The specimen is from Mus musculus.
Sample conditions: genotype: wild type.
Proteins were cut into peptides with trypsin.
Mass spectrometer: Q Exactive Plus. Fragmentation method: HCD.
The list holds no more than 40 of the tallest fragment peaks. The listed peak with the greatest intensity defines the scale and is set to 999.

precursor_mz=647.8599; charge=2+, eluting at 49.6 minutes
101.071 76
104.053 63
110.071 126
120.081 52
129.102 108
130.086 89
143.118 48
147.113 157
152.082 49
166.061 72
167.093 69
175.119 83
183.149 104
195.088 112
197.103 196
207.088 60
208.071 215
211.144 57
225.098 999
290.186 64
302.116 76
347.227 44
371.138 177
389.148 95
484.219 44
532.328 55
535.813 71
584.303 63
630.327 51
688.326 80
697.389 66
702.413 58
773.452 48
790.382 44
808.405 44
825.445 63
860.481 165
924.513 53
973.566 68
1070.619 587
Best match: SHPLSASQIQVK
Confidence in the match: 99%
Modifications: none
Elemental formula: C56H95N17O18
Calculated monoisotopic mass: 1293.7041 Da
Error: +0.9 ppm
Explained intensity: 65%
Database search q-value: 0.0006
Organism: Mus musculus
Measured neutral mass: 1293.705 Da
Specificity: one end was not made by the enzyme
Stretches of unproven order: S1-H2, S7-V11
Marked peaks:
y1: 147.113
y6: 702.413
y7: 773.452
y8: 860.481
y9: 973.566
y10: 1070.619
y10 2+: 535.813
b2: 225.098
y1-H2O: 129.102
y1-NH3: 130.086
b2-H2O: 207.088
b8-H2O: 790.382
a2: 197.103
int PL-CO: 183.149
int PL: 211.144
int PLSASQ: 584.303
imm(Q): 101.071
imm(H): 110.071